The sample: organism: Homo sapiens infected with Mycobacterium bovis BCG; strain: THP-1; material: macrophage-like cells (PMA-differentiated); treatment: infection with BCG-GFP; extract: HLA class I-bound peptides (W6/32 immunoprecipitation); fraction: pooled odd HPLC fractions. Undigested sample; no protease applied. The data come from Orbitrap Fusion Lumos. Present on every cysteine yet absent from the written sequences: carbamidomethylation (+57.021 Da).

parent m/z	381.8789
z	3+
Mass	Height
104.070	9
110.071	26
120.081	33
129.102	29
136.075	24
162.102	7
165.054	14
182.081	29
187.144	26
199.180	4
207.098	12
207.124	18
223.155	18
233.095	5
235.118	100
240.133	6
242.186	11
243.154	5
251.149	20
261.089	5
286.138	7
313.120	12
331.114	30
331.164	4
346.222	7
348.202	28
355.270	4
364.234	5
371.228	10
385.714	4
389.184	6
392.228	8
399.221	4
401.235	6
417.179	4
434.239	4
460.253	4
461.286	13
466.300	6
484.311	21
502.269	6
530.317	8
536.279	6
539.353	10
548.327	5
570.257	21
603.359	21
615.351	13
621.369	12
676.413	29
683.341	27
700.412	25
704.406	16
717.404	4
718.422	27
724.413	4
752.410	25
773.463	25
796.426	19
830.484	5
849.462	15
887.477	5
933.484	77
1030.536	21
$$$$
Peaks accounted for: 182.081 (y1 +Y); 313.120 (y2 +M); 570.257 (y4 +KE); 683.341 (y5 +L); 796.426 (y6 +I); 933.484 (y7 +H); 1030.536 (y8 +P); 348.202 (b3 +IPH); 461.286 (b4 +I); 355.270 (int ILK); 364.234 (int HIL); 371.228 (int LKE); 389.184 (int KEM); 484.311 (int ILKE); 502.269 (int LKEM); 718.422 (int PHILKE); 110.071 (immonium H); 136.075 (immonium Y)
Top hit: IPHILKEMY (prob. 99%)
Chemical formula: C54H86N12O13S | Theoretical neutral mass: 1142.6158 Da | Bond coverage: 7 of 8 | Protein match: Eukaryotic translation initiation factor 5 (EIF5, P55010) | Residues: 333-341 | Measured neutral mass: 1142.615 Da | Order taken from the database: K6-E7